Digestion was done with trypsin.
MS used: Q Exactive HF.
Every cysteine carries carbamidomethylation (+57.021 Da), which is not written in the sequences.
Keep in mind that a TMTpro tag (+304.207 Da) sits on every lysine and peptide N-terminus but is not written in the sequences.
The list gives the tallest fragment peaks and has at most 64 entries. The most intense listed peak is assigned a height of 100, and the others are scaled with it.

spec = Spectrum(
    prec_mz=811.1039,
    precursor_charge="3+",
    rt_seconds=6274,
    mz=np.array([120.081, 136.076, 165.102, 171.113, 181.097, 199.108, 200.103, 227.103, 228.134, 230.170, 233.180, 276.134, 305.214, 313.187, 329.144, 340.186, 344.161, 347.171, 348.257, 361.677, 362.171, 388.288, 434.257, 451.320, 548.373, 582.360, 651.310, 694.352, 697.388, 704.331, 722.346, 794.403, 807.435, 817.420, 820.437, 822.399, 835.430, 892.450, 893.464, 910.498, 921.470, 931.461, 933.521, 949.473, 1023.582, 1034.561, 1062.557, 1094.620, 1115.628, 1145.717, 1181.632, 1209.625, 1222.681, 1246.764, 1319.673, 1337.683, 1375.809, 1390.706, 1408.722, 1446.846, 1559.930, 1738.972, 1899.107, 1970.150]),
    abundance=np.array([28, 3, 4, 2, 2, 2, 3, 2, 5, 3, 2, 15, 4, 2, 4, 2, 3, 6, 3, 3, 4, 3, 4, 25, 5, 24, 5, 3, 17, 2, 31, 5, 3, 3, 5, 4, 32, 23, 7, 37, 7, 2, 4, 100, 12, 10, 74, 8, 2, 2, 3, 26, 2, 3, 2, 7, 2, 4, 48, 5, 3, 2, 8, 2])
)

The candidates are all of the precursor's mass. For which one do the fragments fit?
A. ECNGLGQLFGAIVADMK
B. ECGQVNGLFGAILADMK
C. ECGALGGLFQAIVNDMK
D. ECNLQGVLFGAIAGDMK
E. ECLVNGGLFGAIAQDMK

Choose C, ECGALGGLFQAIVNDMK.

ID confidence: almost certain, 99%
Matched peaks: y1 at 451.320; y2 at 582.360; y3 at 697.388; y5 at 910.498; y6 at 1023.582; y7 at 1094.620; y8 at 1222.681; b1 at 434.257; b3 at 651.310; b4 at 722.346; b5 at 835.430; b6 at 892.450; b7 at 949.473; b8 at 1062.557; b9 at 1209.625; b10 at 1337.683; b11 at 1408.722; y4-NH3 at 794.403; y5-NH3 at 893.464; b4-H2O at 704.331; b5-H2O at 817.420; b7-H2O at 931.461; b10-H2O at 1319.673; b11-H2O at 1390.706; a4 at 694.352; a5 at 807.435; a8 at 1034.561; a9 at 1181.632; int LG at 171.113; int QA at 200.103; int LGG at 228.134; int FQ at 276.134; int QAI at 313.187; int VND at 329.144; int FQA at 347.171; immonium F at 120.081; tag ion at 305.214